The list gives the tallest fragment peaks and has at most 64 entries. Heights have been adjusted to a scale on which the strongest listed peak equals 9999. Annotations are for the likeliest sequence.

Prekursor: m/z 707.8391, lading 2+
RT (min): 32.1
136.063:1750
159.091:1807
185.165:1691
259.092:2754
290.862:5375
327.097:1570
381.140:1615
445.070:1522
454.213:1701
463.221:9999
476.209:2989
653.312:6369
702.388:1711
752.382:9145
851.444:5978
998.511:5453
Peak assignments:
653.312 y7
752.382 y8 +V
851.444 y9 +V
998.511 y10 +F
259.092 b2 +EE
Assignment: EEASFVVSSASSSK, highly likely
Chemical formula: C59H95N15O25 | Calculated monoisotopic mass: 1413.6624 Da | Precursor mass error: +0.9 ppm | Protein's organism: Saccharomyces cerevisiae

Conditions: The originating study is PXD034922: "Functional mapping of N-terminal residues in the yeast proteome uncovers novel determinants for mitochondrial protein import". Sample: Saccharomyces cerevisiae. Recorded for this sample: strain: BY4741; material: cells; genotype: NAT3-protein A tagged; treatment: bait Nat3p (NatB); extract: IgG affinity purification of translating ribosomes (sel-TRAP). The digestion used trypsin. Mass spectrometer: Q Exactive. Fragmentation method: HCD.